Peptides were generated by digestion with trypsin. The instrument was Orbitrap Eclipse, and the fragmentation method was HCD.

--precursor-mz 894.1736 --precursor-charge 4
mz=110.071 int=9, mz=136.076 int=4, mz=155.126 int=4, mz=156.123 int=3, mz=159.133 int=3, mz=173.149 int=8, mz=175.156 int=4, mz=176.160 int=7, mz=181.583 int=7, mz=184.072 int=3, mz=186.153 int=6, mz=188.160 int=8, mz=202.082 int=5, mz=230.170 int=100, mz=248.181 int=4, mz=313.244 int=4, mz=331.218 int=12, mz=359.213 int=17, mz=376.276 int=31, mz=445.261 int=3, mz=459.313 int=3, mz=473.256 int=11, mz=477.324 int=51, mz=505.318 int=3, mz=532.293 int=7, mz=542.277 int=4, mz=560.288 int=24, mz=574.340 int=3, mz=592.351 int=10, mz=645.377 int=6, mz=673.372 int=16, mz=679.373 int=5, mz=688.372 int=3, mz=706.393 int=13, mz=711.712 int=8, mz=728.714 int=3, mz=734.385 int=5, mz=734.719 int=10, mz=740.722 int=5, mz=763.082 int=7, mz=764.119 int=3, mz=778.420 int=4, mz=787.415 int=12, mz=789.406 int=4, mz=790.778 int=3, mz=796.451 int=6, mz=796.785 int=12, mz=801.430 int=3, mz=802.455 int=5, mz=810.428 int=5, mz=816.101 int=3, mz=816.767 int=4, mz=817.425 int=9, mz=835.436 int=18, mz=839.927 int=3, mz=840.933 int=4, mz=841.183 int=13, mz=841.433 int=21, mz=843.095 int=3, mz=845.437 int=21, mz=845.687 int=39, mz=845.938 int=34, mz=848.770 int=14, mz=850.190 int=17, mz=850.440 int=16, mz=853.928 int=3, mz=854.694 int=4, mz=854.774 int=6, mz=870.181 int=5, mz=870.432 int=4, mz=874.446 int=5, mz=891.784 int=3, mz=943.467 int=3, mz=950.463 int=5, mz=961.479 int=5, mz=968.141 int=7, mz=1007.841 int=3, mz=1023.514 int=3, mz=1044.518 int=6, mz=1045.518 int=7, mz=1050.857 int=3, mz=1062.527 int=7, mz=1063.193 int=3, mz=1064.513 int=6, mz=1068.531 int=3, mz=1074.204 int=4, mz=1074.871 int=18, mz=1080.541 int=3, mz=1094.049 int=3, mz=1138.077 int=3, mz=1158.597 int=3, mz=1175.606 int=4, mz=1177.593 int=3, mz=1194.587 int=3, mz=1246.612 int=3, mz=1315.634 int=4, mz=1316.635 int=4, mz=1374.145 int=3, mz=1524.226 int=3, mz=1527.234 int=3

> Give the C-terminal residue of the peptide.
Lysine (K).

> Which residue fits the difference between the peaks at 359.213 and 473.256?
Measured gap 114.043 versus residue mass 114.043: a match to asparagine (N).

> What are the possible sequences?
(tmt)-ENSINSSTLMNREK(tmt)S(ph)S(ph)INDENDTK(tmt) [almost certain, 98%]

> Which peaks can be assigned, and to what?
* 376.276 = y1
* 477.324 = y2
* 592.351 = y3
* 706.393 = y4
* 835.436 = y5
* 950.463 = y6
* 1064.513 = y7
* 1177.593 = y8
* 359.213 = b1
* 473.256 = b2
* 560.288 = b3
* 673.372 = b4
* 787.415 = b5
* 874.446 = b6
* 961.479 = b7
* 1062.527 = b8
* 1175.606 = b9
* 688.372 = b14^3
* 459.313 = y2-H2O
* 574.340 = y3-H2O
* 817.425 = y5-H2O
* 1246.612 = y9-H3PO4
* 542.277 = b3-H2O
* 943.467 = b7-H2O
* 1044.518 = b8-H2O
* 331.218 = a1
* 445.261 = a2
* 532.293 = a3
* 645.377 = a4
* 230.170 = cleaved tag
* 1045.518 = b8-H2O+i

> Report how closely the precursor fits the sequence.
Error -0.6 ppm vs. calculated m/z 894.1742.

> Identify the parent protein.
Magnesium transporter (PF3D7_1304200.2, C0H599), residues 70 to 93; the same sequence is also encoded elsewhere (other genes: 1).

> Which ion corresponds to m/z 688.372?
The peak at m/z 688.372 is the ion b14^3, which here means the first 14 residues (ENSINSSTLMNREK), charge 3+.